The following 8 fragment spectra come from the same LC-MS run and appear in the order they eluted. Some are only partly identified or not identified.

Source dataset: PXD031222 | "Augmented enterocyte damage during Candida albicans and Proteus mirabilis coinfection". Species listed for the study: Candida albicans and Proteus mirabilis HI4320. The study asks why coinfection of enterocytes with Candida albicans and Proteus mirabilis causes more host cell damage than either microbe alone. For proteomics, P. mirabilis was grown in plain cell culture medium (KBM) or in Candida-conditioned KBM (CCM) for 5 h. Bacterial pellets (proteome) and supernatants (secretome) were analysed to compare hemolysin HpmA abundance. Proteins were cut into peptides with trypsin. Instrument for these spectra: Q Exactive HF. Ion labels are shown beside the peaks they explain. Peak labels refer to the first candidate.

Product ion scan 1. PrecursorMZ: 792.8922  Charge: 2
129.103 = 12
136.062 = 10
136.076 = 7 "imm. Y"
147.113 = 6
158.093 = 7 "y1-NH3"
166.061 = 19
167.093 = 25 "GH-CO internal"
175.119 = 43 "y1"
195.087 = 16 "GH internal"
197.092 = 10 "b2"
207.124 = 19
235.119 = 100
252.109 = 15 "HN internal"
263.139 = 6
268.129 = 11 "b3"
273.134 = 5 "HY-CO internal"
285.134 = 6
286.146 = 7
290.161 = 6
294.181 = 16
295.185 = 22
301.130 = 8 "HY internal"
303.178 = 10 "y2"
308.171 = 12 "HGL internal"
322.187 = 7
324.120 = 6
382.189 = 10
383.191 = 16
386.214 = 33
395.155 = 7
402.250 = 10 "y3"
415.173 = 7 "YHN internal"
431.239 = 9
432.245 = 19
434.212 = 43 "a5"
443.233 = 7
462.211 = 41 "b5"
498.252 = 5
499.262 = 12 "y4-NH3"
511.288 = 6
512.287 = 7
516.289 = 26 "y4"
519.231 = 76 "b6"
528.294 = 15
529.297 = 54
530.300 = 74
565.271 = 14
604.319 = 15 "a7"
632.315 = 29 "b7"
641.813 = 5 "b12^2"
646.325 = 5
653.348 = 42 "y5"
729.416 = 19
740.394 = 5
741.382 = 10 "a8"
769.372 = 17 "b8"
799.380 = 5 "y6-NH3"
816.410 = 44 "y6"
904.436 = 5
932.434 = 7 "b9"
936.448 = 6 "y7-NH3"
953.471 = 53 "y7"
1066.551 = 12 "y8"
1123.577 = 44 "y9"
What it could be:
1. VN(-17.03)AGHGLHYHNVQR (fair)

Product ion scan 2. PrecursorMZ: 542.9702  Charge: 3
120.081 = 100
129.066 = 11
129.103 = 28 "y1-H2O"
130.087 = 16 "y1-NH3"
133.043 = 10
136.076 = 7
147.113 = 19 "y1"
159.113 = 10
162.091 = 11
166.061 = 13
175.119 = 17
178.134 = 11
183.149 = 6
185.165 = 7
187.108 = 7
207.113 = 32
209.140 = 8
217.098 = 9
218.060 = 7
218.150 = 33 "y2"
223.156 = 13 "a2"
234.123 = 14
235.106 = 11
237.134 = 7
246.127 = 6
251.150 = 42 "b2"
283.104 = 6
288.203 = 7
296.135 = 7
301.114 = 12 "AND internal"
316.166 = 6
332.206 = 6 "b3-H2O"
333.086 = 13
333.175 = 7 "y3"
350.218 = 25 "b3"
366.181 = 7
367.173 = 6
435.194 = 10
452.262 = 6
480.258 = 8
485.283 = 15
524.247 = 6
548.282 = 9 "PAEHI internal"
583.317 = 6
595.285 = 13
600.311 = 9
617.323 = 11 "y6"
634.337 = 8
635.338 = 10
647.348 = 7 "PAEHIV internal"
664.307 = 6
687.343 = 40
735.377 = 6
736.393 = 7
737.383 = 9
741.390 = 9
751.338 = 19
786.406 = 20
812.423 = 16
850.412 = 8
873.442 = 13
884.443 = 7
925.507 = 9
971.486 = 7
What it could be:
1. LHVIPAEHIVANDAK (good)
Error: -0.1 ppm | Matched intensity: 27% | Bonds covered: 6 of 14 | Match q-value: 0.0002 | Species: Proteus mirabilis

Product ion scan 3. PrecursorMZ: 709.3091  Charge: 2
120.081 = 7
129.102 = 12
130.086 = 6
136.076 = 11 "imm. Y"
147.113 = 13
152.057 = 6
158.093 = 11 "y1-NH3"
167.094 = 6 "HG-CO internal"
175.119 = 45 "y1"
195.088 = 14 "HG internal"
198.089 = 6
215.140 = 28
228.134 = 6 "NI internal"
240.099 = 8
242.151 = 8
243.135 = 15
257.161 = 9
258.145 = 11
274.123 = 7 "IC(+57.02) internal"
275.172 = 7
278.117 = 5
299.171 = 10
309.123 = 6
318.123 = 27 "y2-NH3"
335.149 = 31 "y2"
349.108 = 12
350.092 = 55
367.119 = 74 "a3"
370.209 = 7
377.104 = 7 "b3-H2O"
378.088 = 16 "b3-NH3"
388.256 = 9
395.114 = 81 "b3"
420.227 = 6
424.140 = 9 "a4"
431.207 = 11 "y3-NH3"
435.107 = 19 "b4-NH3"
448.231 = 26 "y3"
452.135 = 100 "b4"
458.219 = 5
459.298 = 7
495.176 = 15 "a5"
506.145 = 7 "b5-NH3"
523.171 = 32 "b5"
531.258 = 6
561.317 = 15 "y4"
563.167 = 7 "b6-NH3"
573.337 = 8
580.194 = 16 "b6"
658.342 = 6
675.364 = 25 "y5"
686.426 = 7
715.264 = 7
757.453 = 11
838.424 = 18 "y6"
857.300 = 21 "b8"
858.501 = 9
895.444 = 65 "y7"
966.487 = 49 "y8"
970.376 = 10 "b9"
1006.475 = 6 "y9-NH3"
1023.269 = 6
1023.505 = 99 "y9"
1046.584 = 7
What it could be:
1. C(+57.02)N(-17.03)HGAGYNIIC(+57.02)R (fair)

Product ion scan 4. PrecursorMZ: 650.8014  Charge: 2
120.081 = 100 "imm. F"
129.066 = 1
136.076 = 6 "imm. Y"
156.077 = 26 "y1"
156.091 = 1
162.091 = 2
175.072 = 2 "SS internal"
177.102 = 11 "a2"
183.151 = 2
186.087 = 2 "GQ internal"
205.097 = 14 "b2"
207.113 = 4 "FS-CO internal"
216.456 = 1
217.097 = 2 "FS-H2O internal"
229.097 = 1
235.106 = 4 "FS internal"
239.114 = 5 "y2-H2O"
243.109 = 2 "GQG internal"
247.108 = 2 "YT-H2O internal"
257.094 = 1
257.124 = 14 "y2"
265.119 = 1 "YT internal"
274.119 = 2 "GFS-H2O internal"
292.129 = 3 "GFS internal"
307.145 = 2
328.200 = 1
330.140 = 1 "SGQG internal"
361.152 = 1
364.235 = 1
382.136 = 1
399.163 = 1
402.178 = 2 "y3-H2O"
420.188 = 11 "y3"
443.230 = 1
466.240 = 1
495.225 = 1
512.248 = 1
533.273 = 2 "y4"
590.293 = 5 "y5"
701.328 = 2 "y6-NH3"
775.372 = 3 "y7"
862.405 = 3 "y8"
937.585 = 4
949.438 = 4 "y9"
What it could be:
1. FGFSSGQGLYTH (firm)
Error: -0.1 ppm | Matched intensity: 90% | Bonds covered: 9 of 11 | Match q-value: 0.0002 | Species: Proteus mirabilis

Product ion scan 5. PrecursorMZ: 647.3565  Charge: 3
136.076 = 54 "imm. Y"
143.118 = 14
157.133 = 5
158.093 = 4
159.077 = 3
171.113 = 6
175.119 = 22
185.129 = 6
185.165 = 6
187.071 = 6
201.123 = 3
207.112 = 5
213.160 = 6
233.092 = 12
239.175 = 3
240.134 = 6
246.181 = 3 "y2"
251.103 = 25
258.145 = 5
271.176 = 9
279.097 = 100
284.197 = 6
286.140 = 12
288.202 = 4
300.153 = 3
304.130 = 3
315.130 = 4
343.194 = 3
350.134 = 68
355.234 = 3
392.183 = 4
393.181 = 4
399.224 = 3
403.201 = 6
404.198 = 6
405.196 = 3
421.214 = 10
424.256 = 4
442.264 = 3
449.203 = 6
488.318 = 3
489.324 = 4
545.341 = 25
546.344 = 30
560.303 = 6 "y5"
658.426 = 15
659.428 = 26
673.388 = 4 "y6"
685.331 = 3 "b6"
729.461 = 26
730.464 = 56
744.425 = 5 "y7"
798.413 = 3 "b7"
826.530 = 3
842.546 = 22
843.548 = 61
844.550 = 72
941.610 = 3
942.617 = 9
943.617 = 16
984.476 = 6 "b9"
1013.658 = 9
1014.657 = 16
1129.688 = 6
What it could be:
1. VVGHEYIGEIVAIGQEVK (fair)

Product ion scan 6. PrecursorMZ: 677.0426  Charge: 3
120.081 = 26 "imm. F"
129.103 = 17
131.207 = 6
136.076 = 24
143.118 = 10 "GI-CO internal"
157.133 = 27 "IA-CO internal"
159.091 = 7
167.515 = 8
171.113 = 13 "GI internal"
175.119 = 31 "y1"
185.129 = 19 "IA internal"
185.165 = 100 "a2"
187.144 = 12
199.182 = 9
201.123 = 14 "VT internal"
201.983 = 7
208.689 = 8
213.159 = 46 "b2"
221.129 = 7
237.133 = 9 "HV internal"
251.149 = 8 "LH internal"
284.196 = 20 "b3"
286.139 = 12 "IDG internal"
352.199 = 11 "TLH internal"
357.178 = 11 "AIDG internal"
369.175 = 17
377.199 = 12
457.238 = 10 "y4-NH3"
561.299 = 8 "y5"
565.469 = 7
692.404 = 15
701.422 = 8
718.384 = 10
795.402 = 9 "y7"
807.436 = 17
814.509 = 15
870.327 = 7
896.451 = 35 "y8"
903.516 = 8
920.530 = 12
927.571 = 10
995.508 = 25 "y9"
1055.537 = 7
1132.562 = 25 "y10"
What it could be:
1. VIAIDGITLHVTSFSPTTR selected as M+1 (good)
Matched intensity: 65% | Bonds covered: 8 of 18 | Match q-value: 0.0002 | Species: Proteus mirabilis

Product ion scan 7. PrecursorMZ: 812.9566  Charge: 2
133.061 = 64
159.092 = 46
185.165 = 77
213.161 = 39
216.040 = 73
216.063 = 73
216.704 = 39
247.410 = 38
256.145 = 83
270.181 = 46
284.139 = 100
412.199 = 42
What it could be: unknown

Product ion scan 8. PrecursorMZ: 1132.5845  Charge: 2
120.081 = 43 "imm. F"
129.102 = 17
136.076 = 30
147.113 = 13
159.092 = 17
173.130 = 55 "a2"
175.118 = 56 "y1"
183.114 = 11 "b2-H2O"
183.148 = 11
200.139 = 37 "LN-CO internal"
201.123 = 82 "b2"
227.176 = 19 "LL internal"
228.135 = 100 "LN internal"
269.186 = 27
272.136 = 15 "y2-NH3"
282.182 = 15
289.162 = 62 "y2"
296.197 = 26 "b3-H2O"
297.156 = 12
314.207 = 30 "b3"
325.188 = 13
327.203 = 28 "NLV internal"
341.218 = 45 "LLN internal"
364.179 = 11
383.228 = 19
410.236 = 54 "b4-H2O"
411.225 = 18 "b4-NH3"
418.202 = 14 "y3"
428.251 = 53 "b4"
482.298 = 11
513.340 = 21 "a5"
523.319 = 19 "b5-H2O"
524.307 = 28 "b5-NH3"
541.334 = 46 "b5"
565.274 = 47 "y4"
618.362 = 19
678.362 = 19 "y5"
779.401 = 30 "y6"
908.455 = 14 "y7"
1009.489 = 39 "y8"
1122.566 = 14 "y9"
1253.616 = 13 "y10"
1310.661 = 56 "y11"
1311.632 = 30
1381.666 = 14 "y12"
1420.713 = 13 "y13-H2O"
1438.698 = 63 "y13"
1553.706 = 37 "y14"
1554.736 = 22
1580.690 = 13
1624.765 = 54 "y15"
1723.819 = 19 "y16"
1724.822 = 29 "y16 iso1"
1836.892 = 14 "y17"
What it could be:
1. SLLNLVADGAGMITETIFENR (firm)
Error: +1.2 ppm | Matched intensity: 83% | Bonds covered: 19 of 20 | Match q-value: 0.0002 | Species: Proteus mirabilis